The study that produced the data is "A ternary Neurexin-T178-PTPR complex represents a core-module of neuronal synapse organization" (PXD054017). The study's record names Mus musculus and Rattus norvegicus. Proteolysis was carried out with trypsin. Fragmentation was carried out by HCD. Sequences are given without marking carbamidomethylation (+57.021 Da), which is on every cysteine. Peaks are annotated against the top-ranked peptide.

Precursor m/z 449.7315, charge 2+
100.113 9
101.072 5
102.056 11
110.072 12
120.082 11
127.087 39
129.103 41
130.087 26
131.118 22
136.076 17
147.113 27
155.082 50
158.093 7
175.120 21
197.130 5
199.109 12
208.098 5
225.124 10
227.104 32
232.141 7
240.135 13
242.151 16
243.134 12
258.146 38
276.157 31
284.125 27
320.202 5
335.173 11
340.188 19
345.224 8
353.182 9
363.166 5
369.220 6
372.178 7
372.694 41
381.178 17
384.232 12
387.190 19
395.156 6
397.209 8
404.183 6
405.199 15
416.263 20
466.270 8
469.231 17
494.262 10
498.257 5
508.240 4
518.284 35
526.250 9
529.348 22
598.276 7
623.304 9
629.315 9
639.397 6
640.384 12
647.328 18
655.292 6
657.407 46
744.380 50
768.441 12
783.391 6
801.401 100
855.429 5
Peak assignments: y1 at 147.11 | y2 at 276.16 | y3 at 405.20 | y4 at 518.28 | y5 at 647.33 | y6 at 744.38 | y6(2+) at 372.69 | y7 at 801.40 | b2 at 155.08 | b4 at 381.18 | b5 at 494.26 | b6 at 623.30 | y1-18 at 129.10 | y1-17 at 130.09 | y2-18 at 258.15 | y3-18 at 387.19 | y5-18 at 629.32 | y7-18 at 783.39 | b4-18 at 363.17 | a2 at 127.09 | a4 at 353.18 | a5 at 466.27 | int PE-28 at 199.11 | int EL-18 at 225.12 | int PE at 227.10 | int EL at 243.13 | int GPE at 284.13 | int PEL at 340.19 | int ELE at 372.18 | int GPEL at 397.21 | int PELE at 469.23 | int PELEE at 598.28 | immonium E at 102.06
Potential peptides:
#1 PGPELEEK	very high
Modified residues: none; Chemical formula: C39H63N9O15; Theoretical neutral mass: 897.4444 Da; Mass error: +4.5 ppm; Share of listed intensity explained: 68%; Bonds covered: 7 of 7; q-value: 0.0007; Measured neutral mass: 897.448 Da; Cleavage: one end was not made by the enzyme; Residues the ladder does not order: none